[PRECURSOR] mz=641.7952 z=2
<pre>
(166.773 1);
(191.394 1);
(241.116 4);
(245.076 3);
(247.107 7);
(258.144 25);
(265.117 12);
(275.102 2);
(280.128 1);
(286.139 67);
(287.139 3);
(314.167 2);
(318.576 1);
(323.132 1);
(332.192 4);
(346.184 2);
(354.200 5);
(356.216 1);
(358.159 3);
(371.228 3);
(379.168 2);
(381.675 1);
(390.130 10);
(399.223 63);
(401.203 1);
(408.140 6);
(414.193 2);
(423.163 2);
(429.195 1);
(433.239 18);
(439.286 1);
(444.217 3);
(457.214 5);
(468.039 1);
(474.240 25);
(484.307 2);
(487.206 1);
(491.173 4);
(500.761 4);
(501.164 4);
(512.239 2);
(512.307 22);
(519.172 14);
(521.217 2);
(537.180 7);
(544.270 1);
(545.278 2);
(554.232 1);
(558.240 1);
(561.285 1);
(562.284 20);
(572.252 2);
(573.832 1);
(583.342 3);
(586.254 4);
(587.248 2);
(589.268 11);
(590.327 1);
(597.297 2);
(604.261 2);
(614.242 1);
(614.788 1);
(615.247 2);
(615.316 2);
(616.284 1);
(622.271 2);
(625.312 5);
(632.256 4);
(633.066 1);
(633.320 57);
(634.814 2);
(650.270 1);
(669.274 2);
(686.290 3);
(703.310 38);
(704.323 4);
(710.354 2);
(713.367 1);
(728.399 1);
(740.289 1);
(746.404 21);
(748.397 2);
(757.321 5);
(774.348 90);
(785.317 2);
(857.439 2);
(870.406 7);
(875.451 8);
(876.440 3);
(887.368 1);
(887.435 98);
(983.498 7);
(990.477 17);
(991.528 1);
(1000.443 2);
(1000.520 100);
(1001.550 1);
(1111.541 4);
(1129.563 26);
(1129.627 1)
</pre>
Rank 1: EYDELAETQGK (secure)
Modified residues: none
Precursor error: +2.6 ppm
Intensity explained: 23%
Backbone bonds with an ion: 7 of 10
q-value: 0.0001
Protein match: Lysine-specific histone demethylase 1A (KDM1A, O60341)
Location: 493-503
Residues the ladder does not order: E1-Y2, Q9-K11
Peak identities: 633.32 y6, 746.40 y7, 562.28 y5, 433.24 y4, 990.48 y9, 519.17 b4-H2O, 265.12 a2, 390.13 b3-H2O, 875.45 y8, 537.18 b4, 408.14 b3, 632.26 b5-H2O, 332.19 y3, 358.16 internal-DEL, 275.10 b2-H2O, 857.44 y8-H2O, 622.27 a5, 615.32 y6-H2O, 544.27 y5-H2O, 650.27 b5, 728.40 y7-H2O, 616.28 y6-NH3, 429.20 internal-DELA

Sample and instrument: The biological material was derived from Homo sapiens. Protein cleavage by trypsin.